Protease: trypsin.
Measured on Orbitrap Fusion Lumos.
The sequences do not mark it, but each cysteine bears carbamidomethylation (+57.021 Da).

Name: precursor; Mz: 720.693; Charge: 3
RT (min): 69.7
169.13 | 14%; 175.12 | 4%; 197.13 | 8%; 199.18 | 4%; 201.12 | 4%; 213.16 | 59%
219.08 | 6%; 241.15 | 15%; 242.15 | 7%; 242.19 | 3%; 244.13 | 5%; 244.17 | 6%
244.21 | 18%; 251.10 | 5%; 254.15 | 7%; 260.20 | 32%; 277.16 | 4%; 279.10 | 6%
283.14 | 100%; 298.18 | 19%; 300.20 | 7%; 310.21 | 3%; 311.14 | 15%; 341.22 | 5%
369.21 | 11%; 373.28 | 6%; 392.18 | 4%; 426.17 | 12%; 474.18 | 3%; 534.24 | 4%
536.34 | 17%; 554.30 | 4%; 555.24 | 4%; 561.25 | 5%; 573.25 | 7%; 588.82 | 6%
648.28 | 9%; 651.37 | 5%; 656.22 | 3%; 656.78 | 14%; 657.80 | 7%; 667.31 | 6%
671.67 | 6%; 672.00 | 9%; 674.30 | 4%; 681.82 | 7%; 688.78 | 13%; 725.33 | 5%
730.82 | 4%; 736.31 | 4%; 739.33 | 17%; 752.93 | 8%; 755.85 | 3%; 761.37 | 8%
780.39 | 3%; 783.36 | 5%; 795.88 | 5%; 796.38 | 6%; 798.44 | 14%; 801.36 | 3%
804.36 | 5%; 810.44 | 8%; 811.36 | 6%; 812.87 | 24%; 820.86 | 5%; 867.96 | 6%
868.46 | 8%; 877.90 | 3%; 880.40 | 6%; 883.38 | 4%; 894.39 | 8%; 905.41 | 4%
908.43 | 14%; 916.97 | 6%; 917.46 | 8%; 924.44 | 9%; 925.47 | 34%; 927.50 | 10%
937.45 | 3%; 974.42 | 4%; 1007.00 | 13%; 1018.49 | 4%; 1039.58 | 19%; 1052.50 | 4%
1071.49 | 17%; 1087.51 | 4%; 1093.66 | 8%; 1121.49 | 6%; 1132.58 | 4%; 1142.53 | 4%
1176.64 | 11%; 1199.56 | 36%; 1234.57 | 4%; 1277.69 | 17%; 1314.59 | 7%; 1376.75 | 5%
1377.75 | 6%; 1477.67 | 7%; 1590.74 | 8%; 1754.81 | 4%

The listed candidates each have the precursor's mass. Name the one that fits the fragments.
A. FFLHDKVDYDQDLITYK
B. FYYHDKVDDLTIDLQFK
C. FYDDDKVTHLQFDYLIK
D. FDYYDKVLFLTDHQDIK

FYDDDKVTHLQFDYLIK, listed as C.

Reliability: 99%
Peak assignments: 201.12 [internal VT], 242.15 [internal LQ], 242.19 [y2-H2O], 244.13 [internal DK], 251.10 [internal YD-CO], 260.20 [y2], 277.16 [internal YL], 279.10 [internal YD], 283.14 [a2], 311.14 [b2], 373.28 [y3], 392.18 [internal DYL], 426.17 [b3], 474.18 [internal DDDK], 536.34 [y4], 561.25 [b9++], 588.82 [y9++], 651.37 [y5], 656.22 [b5], 671.67 [y16+++], 672.00 [y16+++ isotope], 681.82 [b11++], 752.93 [y12++], 798.44 [y6], 810.44 [y13++], 812.87 [b13++], 867.96 [y14++], 868.46 [y14++ isotope], 883.38 [b7], 894.39 [b14++], 925.47 [y15++], 1007.00 [y16++], 1039.58 [y8], 1121.49 [b9], 1176.64 [y9], 1234.57 [b10], 1277.69 [y10], 1376.75 [y11], 1377.75 [y11 isotope]